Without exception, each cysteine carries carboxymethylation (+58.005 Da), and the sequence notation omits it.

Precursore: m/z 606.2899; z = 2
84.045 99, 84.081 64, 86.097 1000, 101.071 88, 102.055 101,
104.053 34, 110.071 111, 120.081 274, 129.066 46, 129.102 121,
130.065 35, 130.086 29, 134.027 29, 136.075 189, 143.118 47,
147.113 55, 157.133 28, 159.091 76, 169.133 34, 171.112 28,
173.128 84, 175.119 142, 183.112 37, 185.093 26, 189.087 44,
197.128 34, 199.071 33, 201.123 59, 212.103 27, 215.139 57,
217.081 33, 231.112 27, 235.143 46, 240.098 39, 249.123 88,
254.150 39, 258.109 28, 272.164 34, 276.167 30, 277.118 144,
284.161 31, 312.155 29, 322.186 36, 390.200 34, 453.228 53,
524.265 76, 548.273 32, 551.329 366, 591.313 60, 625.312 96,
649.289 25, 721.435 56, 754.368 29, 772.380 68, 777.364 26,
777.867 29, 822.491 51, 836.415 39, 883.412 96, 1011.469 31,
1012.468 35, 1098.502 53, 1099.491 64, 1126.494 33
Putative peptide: TVEYAPCRSK
Match probability: 60%
Alternative assignments: other [40%]
Precursor neutral mass: 1210.565 Da
Peak annotations: y1 = 147.113 | y8 = 1011.469 | b2 = 201.123 | y1-H2O = 129.102 | y1-NH3 = 130.086 | b2-H2O = 183.112 | b3-H2O = 312.155 | a2 = 173.128 | E-H2O immonium = 84.045 | K-NH3 immonium = 84.081 | E immonium = 102.055 | Y immonium = 136.075 | y8 13C = 1012.468

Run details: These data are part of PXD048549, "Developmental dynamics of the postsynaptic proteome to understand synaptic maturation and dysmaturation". Species in the dataset: Callithrix jacchus and Mus musculus. Sample conditions: health: normal; time: adult; extract: postsynaptic density fraction. Proteins were proteolysed with trypsin. Acquired on Q Exactive HF-X with HCD.